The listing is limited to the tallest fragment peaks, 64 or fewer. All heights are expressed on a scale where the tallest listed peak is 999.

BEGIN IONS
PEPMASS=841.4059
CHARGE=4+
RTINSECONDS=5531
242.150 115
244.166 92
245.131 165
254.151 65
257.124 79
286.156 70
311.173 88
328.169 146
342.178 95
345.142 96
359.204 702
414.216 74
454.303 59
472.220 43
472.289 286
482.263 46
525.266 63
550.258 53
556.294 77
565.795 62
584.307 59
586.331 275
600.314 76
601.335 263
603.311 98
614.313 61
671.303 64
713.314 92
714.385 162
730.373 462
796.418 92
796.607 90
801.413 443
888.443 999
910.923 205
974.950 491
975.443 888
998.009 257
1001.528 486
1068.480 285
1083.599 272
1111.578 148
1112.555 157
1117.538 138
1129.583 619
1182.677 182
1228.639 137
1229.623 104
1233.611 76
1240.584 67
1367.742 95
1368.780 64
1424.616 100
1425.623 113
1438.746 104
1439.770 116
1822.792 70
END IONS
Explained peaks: 359.204 y3, 472.289 y4, 601.335 y5, 730.373 y6, 801.413 y7, 888.443 y8, 1001.528 y9, 1129.583 y10, 328.169 b3, 1424.616 b12, 974.950 b17++, 342.178 y3-NH3, 584.307 y5-NH3, 1111.578 y10-H2O, 1112.555 y10-NH3, 556.294 y10-H2O++, 242.150 int(LQ), 254.151 int(PVG), 286.156 int(WV), 414.216 int(QWV), 525.266 int(PEGLQ), 1425.623 b12 M+1
Best match: MPVGDFFEERDTPEGLQWVQLSAEEIPSR, probability 90%
Monoisotopic mass: 3361.5925 Da
Cleavages seen: 11 of 28
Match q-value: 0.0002
Order taken from the database: M1-V3, G4-T12, P13-Q17, W18-V19, P27-R29

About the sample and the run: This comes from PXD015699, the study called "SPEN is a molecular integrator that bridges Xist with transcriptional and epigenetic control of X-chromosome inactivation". The sample was taken from Mus musculus. Recorded for this sample: material: nuclear extract; extract: GFP-trap immunoprecipitate. Enzymatic digestion was performed using trypsin. Fragment spectra were generated by HCD and measured on Q Exactive HF-X.